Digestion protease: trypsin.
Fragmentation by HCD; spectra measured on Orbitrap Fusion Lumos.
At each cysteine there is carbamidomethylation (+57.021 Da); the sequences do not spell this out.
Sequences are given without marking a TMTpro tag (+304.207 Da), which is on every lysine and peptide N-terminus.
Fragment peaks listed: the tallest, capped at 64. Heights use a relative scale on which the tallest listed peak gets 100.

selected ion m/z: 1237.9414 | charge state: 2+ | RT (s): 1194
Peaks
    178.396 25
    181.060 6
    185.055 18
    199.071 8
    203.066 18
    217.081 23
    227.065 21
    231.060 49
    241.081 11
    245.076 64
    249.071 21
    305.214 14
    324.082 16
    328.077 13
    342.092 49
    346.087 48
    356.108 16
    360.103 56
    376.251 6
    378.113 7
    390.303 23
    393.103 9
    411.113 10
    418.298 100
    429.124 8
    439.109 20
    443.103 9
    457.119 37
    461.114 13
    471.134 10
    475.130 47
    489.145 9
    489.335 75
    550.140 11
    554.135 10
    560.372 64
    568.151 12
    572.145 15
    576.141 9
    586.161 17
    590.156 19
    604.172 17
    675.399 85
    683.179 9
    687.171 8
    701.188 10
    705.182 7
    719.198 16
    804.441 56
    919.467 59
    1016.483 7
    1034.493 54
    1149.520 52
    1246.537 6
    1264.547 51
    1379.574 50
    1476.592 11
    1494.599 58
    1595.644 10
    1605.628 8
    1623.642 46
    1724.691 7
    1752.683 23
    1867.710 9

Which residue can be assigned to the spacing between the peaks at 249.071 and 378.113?
Observed difference: 129.042. Matching residue: glutamate (E). Residue mass: 129.043.

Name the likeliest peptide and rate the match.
{"LAADEDDDDDDEEDDDEDD": "99%"}

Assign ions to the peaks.
y2 = 249.071, y3 = 378.113, b1 = 418.298, b2 = 489.335, b3 = 560.372, b4 = 675.399, b5 = 804.441, b6 = 919.467, b7 = 1034.493, b8 = 1149.520, b9 = 1264.547, b10 = 1379.574, b11 = 1494.599, b12 = 1623.642, b13 = 1752.683, b14 = 1867.710, y2-H2O = 231.060, y3-H2O = 360.103, y4-H2O = 475.130, y5-H2O = 590.156, y6-H2O = 705.182, b7-H2O = 1016.483, b9-H2O = 1246.537, b11-H2O = 1476.592, b12-H2O = 1605.628, a1 = 390.303, a12 = 1595.644, a13 = 1724.691, DE-CO internal = 217.081, DE-H2O internal = 227.065, DE internal = 245.076, DDD internal = 346.087, DDDD internal = 461.114, DDEE internal = 489.145, whole tag = 305.214

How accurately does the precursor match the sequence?
The theoretical value, m/z 1237.9421, yields a relative error of -0.6 ppm.

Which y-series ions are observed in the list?
y2 and y3.